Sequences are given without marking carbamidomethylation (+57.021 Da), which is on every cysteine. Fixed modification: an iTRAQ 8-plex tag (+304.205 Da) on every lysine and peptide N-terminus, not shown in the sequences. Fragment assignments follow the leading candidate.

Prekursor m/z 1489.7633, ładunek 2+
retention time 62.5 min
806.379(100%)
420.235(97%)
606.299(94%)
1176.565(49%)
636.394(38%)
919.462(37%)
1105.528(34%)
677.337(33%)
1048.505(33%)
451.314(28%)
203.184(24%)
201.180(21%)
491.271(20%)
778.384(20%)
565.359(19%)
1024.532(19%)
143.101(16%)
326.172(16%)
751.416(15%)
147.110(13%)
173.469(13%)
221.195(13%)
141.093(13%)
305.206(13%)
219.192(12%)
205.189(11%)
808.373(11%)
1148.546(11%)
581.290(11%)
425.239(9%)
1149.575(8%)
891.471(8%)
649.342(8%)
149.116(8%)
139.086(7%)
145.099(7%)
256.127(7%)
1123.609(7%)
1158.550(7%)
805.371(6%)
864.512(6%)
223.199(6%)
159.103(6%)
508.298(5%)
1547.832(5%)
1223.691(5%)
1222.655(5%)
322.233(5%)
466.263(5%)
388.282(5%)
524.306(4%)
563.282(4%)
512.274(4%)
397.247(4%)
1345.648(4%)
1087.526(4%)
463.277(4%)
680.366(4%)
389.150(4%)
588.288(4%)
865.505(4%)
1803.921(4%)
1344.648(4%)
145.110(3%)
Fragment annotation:
  451.314 y1 +K
  565.359 y2 +N
  636.394 y3 +A
  751.416 y4 +D
  864.512 y5 +L
  1024.532 y6 +C
  1123.609 y7 +V
  1222.655 y8 +V
  1547.832 y11 +PLD
  420.235 b1 +D
  491.271 b2 +A
  606.299 b3 +D
  677.337 b4 +A
  806.379 b5 +E
  919.462 b6 +I
  1048.505 b7 +E
  1105.528 b8 +G
  1176.565 b9 +A
  1344.648 b11 +PA
  588.288 b3-H2O
  1087.526 b8-H2O
  1158.550 b9-H2O
  463.277 a2
  649.342 a4
  778.384 a5
  891.471 a6
  256.127 PAS internal
  326.172 PLD internal
  425.239 PLDV internal
  466.263 PASPL internal
  524.306 PLDVV internal
  581.290 PASPLD internal
  1345.648 b11 13C
Leading candidate: DADAEIEGAPASPLDVVCLDANK
Probability: 0.99
Mods: only the fixed ones; Calculated mass: 2977.5164 Da

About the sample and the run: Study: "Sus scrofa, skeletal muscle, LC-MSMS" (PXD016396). The origin of the sample is Sus scrofa domesticus. Muscle lysed in SDS/urea buffer with PMSF, reduced with TCEP, alkylated with iodoacetamide, trypsin digested, iTRAQ 8-plex labelled, pooled and fractionated; nano-LC-MS/MS on an Orbitrap instrument. Recorded for this sample: run type: fraction series; strain: Duroc x Landrace x Large White crossbred; material: longissimus dorsi skeletal muscle; multiplexed diets: control (1.31% lysine), lysine deficiency (0.83% lysine), lysine rescue, pooled reference; fraction: 8. Enzyme used for proteolysis: trypsin. Mass spectrometer Orbitrap Fusion, fragmentation HCD.